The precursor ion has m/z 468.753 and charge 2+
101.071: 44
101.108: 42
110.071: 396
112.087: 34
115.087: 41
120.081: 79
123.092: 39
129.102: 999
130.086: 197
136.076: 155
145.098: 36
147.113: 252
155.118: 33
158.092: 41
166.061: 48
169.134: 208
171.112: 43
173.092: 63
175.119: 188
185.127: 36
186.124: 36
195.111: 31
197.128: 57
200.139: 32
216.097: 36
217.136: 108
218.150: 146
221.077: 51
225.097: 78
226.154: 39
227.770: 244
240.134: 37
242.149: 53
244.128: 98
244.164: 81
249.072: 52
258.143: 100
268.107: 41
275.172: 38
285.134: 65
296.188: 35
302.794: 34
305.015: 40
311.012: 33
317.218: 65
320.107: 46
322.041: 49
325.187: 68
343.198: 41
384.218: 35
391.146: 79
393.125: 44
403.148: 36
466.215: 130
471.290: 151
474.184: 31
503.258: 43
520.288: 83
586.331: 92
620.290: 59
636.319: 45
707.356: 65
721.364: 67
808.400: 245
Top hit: KTAAVC[+45.9877]VAK - 99%
Monoisotopic mass: 935.4932 Da
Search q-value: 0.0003
Observed mass: 935.491 Da
Annotated peaks:
y1 +K: 147.11
y2 +A: 218.15
y3 +V: 317.22
y4 +C[+45.9877]: 466.22
y6 +AV: 636.32
y7 +A: 707.36
y8 +T: 808.40
b5: 471.29
b6 +C[+45.9877]: 620.29
y1-H2O: 129.10
y1-NH3: 130.09
y2-H2O: 200.14
y4-NH3++: 225.10
a1: 101.11
int AAV: 242.15
int TAA: 244.13
int AVC[+45.9877]: 320.11
int TAAV: 343.20
int AAVC[+45.9877]: 391.15

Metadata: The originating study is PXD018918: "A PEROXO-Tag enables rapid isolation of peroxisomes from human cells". The sample was taken from Homo sapiens. Recorded for this sample: strain: HEK293T; material: whole-cell lysate; extract: none (whole-cell digest); pool: Control-PEROXO and HA-PEROXO cells combined, high pH fractionated. Protein digestion was performed with trypsin. Instrument for these spectra: Q Exactive HF-X.